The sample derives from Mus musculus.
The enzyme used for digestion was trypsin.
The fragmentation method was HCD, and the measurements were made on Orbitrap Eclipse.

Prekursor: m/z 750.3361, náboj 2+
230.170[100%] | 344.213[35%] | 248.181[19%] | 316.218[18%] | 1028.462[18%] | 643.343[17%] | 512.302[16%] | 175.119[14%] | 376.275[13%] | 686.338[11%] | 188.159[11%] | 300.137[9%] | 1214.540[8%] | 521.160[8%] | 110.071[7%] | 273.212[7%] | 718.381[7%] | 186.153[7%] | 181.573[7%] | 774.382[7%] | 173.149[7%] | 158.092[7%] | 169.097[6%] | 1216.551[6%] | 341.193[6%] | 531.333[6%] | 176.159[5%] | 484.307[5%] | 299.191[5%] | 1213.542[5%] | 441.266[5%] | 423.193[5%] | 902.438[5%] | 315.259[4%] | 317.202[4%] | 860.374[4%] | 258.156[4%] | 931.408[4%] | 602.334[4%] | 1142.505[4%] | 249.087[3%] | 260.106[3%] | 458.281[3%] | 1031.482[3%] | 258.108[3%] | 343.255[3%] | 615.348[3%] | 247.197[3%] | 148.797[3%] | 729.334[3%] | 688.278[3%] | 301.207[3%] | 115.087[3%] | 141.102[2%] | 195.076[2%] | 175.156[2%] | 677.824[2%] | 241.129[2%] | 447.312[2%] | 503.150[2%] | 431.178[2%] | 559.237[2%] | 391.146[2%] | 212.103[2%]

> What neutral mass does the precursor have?
Computed: 1498.658 Da. Method: (m/z − 1.00728) × 2.

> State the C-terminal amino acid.
R (arginine).

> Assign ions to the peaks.
y_1 +R (175.12); b_1 +[TMT6plex]-N (344.21); b_2 +P (441.27); b_3 +A (512.30); b_4 +M (643.34); b_5 +M (774.38); b_6 +Q (902.44); b_7 +E (1031.48); y_1-NH3 (158.09); y_2-CH4SO (258.16); a_1 (316.22); a_3 (484.31); a_4 (615.35); int. PAM (300.14); int. MMQ (391.15); int. PAMM (431.18); int. PAMMQ (559.24); int. PAMMQE (688.28); tag ion (230.17)

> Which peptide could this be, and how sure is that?
[TMT6plex]-NPAMMQEM[Oxidation]M[Oxidation]R
Match confidence: very high, 99%

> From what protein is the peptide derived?
Ubiquilin-4 (Ubqln4, Q99NB8), residues 249 to 258; it is shared, with other genes numbering 2.